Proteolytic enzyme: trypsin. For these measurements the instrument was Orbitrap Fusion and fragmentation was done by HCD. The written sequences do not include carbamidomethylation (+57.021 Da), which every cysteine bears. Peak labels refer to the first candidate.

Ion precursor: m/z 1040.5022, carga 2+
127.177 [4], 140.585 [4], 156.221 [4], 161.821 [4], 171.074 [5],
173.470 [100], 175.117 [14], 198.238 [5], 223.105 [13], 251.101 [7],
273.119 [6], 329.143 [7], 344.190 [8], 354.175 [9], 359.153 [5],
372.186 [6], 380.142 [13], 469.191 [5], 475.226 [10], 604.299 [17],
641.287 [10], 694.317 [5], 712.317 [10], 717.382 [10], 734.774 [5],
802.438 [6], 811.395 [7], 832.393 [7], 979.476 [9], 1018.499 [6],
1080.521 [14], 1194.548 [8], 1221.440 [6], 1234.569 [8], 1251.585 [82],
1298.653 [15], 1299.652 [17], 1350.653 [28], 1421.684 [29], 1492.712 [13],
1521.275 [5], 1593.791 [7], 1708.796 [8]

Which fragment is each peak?
m/z 175.12: y1
m/z 273.12: b4
m/z 329.14: internal-GGVD
m/z 344.19: a5
m/z 354.18: b5-H2O
m/z 359.15: internal-DTAA
m/z 372.19: b5
m/z 604.30: y5
m/z 641.29: b8-H2O
m/z 712.32: b9-H2O
m/z 717.38: y6
m/z 979.48: y8
m/z 1080.52: y9
m/z 1234.57: y11-NH3
m/z 1251.59: y11
m/z 1350.65: y12
m/z 1421.68: y13
m/z 1492.71: y14
m/z 1708.80: y16

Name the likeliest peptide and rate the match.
{"GTGGVDTAAVGNTFDISNLDR": "confident"}